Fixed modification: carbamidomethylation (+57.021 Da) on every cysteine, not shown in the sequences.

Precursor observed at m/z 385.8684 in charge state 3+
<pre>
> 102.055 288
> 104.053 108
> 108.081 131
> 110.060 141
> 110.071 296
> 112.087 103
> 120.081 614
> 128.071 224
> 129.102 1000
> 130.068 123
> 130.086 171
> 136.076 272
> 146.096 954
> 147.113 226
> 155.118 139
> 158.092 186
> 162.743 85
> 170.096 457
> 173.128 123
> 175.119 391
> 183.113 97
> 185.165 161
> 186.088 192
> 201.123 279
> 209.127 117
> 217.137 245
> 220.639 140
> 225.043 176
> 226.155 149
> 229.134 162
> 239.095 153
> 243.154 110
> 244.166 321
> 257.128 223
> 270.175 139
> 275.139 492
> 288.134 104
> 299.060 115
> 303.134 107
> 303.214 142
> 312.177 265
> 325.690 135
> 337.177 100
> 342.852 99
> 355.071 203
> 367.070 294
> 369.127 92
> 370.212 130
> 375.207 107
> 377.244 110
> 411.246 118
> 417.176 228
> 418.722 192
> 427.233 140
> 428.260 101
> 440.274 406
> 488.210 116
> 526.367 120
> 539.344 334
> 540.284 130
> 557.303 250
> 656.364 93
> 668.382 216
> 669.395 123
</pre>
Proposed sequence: (+26.02)-EFNAEVHRK
Assignment confidence: probable, 90%
Theoretical neutral mass: 1154.5833 Da
Mass error: +0.1 ppm
Explained intensity: 42%
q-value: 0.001
Protein match: Large ribosomal subunit protein uL18 (RPL5, P46777)
Location: 189-197
Protein's organism: Homo sapiens
Precursor neutral mass: 1154.583 Da
Ion assignments: 129.10 y1-H2O; 120.08 imm(F); 275.14 a2; 440.27 y3; 539.34 y4; 110.07 imm(H); 102.06 imm(E); 417.18 b3; 147.11 y1; 128.07 a1; 668.38 y5; 418.72 y7-NH3 2+; 130.09 y1-NH3; 303.21 y2; 220.64 y3 2+; 427.23 y7 2+; 270.18 y4 2+; 325.69 y5-H2O 2+; 370.21 y6 2+; 488.21 b4; 303.13 b2; 112.09 imm(R-NH3)

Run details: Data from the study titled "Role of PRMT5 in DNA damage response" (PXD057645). The sample is from Homo sapiens. Digested with trypsin. Precursors were fragmented using HCD; instrument: Orbitrap Exploris 240.